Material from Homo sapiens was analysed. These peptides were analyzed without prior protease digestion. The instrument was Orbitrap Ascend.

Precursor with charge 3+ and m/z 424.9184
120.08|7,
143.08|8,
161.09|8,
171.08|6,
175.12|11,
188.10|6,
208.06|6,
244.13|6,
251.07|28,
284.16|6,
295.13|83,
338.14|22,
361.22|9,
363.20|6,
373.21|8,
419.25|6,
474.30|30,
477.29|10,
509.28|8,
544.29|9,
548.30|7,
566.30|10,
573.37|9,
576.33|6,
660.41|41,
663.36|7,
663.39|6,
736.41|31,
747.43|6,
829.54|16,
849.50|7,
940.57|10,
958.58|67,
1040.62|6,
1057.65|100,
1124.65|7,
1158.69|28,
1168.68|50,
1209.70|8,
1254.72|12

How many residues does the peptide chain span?
11 residues in total.

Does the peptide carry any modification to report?
None to report.

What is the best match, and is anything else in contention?
NTVELKRAVSR (99%)

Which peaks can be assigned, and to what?
y1: 175.12
a2: 188.10
y3: 361.22
precursor-NH3^3: 419.25
y7: 829.54
y8-H2O: 940.57
y8: 958.58
y9-NH3: 1040.62
y9: 1057.65
y10: 1158.69

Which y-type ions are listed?
y1, y3, y7, y8, y9 and y10.

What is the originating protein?
Heterogeneous nuclear ribonucleoprotein A0 (HNRNPA0, Q13151), residues 75 to 85.